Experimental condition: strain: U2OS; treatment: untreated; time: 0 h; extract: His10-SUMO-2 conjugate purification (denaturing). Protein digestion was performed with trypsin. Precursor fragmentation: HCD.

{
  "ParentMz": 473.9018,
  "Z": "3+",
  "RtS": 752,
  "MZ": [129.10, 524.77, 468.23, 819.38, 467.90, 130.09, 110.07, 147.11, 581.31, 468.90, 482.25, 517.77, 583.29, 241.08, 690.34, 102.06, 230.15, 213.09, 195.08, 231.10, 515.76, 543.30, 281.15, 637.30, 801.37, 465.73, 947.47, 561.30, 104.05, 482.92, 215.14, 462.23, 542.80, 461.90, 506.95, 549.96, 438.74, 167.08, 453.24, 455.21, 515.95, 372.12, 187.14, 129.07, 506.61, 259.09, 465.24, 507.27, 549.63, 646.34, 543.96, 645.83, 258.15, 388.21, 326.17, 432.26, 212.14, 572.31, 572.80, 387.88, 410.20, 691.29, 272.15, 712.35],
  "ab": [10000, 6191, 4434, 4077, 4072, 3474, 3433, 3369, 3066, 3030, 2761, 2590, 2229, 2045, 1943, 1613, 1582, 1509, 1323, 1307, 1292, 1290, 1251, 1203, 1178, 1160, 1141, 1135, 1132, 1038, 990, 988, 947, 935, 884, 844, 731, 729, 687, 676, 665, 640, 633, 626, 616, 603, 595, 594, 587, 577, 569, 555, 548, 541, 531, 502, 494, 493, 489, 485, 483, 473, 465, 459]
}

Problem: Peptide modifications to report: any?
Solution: Nope.

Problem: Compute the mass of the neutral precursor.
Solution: That works out to 1418.684 Da: (m/z − 1.00728) × 3.

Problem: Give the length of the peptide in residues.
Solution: 11 residues long.

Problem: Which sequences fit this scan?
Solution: {"EEITKEEEREK": "highly likely, 90%"}

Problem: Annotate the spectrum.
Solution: {"147.11": "y1", "432.26": "y3", "561.30": "y4", "281.15": "y4++", "690.34": "y5", "819.38": "y6", "410.20": "y6++", "947.47": "y7", "524.77": "y8++", "581.31": "y9++", "387.88": "y9+++", "645.83": "y10++", "259.09": "b2", "637.30": "b10++", "129.10": "y1-H2O", "130.09": "y1-NH3", "258.15": "y2-H2O", "272.15": "y4-H2O++", "801.37": "y6-H2O", "465.73": "y7-NH3++", "515.76": "y8-H2O++", "572.31": "y9-H2O++", "572.80": "y9-NH3++", "241.08": "b2-H2O", "455.21": "b4-H2O", "712.35": "b6-H2O", "102.06": "a1", "231.10": "a2", "467.90": "p-H2O+++", "187.14": "internal-IT-CO", "212.14": "internal-TK-H2O", "215.14": "internal-IT", "230.15": "internal-TK", "388.21": "y9+++ M+1", "468.23": "p-H2O+++ M+1", "646.34": "y10++ M+1"}